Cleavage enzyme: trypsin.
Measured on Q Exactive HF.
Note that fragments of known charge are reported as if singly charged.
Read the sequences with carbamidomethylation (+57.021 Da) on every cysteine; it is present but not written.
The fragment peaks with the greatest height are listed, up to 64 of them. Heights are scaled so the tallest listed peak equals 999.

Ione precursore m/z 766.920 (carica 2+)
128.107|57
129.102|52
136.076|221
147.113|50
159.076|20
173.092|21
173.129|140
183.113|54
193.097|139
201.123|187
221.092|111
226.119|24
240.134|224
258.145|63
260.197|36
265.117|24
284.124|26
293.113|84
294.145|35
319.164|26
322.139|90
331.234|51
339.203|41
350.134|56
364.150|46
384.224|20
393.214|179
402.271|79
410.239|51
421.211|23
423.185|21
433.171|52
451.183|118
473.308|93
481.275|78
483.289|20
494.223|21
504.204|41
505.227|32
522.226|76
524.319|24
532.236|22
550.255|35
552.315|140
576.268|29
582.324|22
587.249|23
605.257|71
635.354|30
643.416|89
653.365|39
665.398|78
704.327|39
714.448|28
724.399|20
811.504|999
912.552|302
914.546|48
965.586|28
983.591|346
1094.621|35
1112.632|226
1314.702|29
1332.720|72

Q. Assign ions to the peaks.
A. 147.113 (y1 +K) | 260.197 (y2 +L) | 331.234 (y3 +A) | 402.271 (y4 +A) | 473.308 (y5 +A) | 643.416 (y7 +GL) | 714.448 (y8 +A) | 811.504 (y9 +P) | 912.552 (y10 +T) | 983.591 (y11 +A) | 1112.632 (y12 +E) | 1332.720 (y14 +GY) | 201.123 (b2 +VT) | 258.145 (b3 +G) | 421.211 (b4 +Y) | 550.255 (b5 +E) | 129.102 (y1-18) | 965.586 (y11-18) | 483.289 (y11-18^2) | 1094.621 (y12-18) | 1314.702 (y14-18) | 183.113 (b2-18) | 240.134 (b3-18) | 532.236 (b5-18) | 704.327 (b7-18) | 173.129 (a2) | 393.214 (a4) | 159.076 (TG internal) | 173.092 (AT internal) | 193.097 (GY-28 internal) | 221.092 (GY internal) | 226.119 (PAG internal) | 265.117 (YE-28 internal) | 293.113 (YE internal) | 322.139 (TGY internal) | 339.203 (PAGL internal) | 350.134 (GYE internal) | 364.150 (YEA internal) | 410.239 (PAGLA internal) | 451.183 (TGYE internal) | 481.275 (PAGLAA internal) | 136.076 (immonium Y)

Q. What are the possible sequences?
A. VTGYEATPAGLAAALK (prob. 0.99)

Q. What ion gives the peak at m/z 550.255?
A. That peak, m/z 550.255, is b5: the first 5 residues (VTGYE), charge 1+.

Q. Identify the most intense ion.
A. The ion y9 accounts for m/z 811.504: the last 9 residues (PAGLAAALK), charge 1+.

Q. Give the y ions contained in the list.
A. y1, y2, y3, y4, y5, y7, y8, y9, y10, y11, y12 and y14.

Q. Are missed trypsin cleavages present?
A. Zero.